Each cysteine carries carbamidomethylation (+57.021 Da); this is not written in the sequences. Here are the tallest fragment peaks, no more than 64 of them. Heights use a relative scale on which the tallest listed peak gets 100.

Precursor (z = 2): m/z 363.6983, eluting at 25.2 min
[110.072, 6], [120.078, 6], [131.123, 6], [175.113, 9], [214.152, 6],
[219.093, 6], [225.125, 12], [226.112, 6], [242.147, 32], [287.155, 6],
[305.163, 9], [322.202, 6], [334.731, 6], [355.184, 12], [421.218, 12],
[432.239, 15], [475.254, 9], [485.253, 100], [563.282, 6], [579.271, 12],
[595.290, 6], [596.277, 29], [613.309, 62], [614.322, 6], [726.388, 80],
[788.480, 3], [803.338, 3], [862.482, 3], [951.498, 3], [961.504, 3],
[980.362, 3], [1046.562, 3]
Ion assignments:
  110.072 imm H
  214.152 a2
  225.125 b2-NH3
  242.147 b2
  355.184 precursor-NH3++
  485.253 y5
  595.290 y6-H2O
  596.277 y6-NH3
  613.309 y6
  726.388 precursor
Proposed peptide: IQHGSGK
Est. probability: 0.70
Other contenders: -

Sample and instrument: Cleavage enzyme: trypsin.